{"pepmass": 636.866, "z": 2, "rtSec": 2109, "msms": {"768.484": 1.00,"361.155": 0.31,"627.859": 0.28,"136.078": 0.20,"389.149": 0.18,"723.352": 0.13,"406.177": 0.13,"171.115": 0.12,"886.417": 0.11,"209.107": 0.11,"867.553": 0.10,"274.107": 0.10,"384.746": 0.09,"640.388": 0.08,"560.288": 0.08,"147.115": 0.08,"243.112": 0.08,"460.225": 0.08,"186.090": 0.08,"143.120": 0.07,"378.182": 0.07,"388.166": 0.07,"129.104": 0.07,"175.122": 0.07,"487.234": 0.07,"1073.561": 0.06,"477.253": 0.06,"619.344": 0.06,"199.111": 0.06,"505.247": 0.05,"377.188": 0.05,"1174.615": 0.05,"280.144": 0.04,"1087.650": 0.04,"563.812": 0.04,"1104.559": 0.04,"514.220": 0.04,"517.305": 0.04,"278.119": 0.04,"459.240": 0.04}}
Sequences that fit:
1. QGGYVPTIRPGK | fairly high, 90%
Modifications: none
Theoretical neutral mass: 1271.6986 Da
Share of listed intensity explained: 66%
Backbone bonds with an ion: 5 of 11
Protein match: Protein translocase subunit SecY (secY, A0A1D2JVC3)
Location: 344-355
Order not shown by the fragments: Q1-G2, P6-G11
Peak identities: 129.104 = y1-18, 136.078 = Y immonium, 147.115 = y1, 171.115 = internal-PT-28, 186.090 = b2, 199.111 = internal-PT, 243.112 = b3, 278.119 = internal-GGY, 377.188 = internal-GGYV, 378.182 = a4, 384.746 = y7(2+), 388.166 = b4-18, 389.149 = b4-17, 406.177 = b4, 477.253 = a5, 487.234 = b5-18, 505.247 = b5, 563.812 = b11(2+), 627.859 = prec-18(2+), 768.484 = y7, 867.553 = y8, 1087.650 = y10
Likely co-fragmented peptide: SGELYYGEQAR, 2+, precursor 636.81. Ions: 175.122 = y1, 274.107 = b3, 560.288 = y5, 723.352 = y6, 886.417 = y7

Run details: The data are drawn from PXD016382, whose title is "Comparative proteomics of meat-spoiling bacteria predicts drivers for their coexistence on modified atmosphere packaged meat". The sample: material: bacterial cells; medium: meat simulation medium; time: exponential growth phase. Proteins were cut into peptides with trypsin. The mass spectrometer used was Q Exactive HF-X, with HCD as the fragmentation method.